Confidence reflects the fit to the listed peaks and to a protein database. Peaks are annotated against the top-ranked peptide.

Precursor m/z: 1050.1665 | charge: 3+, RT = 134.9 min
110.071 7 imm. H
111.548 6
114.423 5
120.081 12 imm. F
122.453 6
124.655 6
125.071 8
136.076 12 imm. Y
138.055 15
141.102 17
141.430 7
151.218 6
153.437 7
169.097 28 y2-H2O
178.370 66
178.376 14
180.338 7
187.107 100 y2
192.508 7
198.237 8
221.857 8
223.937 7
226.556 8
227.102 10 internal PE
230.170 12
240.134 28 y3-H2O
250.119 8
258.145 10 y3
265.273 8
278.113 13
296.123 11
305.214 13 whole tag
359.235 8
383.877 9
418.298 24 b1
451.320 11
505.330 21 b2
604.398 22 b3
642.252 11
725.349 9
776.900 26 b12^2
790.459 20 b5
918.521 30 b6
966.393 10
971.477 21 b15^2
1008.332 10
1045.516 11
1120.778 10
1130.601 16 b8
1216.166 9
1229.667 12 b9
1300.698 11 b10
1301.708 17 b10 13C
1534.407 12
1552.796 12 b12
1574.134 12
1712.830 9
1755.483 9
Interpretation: [TMTpro]-LSVGEQPDVAHDPYEFLQS[Phospho]PEPAAPA
Confidence: probable, 90%
Alternative assignments: n/a
Modifications: a TMTpro tag on the N-terminus and phosphorylation on S19 | Monoisotopic mass: 3147.4763 Da | Precursor error: +0.4 ppm | Matched intensity: 53% | Backbone bonds with an ion: 12 of 25 | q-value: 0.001 | Protein's organism: Mus musculus | Observed mass: 3147.478 Da | Cleavage: one end was not made by the enzyme | Order not shown by the fragments: G4-E5, P7-D8, H11-D12, P13-E15, F16-A23, P25-A26

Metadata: Taxon: Mus musculus. Sample conditions: material: pancreas tissue; extract: phosphopeptide enrichment (Fe-NTA). For digestion, trypsin was used. MS/MS on Orbitrap Fusion Lumos, fragmentation by HCD.